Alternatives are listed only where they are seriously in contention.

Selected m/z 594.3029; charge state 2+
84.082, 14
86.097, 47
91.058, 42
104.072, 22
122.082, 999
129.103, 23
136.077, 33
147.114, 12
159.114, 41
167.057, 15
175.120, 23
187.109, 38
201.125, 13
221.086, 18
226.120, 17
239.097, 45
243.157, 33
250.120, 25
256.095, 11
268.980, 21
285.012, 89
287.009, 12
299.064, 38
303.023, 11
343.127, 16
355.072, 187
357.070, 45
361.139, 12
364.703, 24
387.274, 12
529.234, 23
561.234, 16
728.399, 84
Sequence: VSGTDPEDVIR
Conf.: 90%
PTMs: none | Theoretical neutral mass: 1186.5830 Da | Precursor error: +7.0 ppm | Intensity explained: 14% | Backbone bonds with an ion: 4 of 10 | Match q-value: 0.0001 | Order taken from the database: V1-S2, G3-D5, P6-D8, V9-I10
Assigned peaks: 86.097 immonium L/I, 159.114 a2, 175.120 y1, 187.109 b2, 226.120 b3-18, 364.703 y6^2+, 387.274 y3, 728.399 y6

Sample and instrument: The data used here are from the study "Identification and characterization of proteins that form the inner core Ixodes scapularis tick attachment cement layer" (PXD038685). The study covers Ixodes scapularis and Oryctolagus cuniculus. Conditions of this sample: extract: urea protein extract, trypsin digest. Peptides were produced with trypsin as the protease. The data come from Q Exactive HF.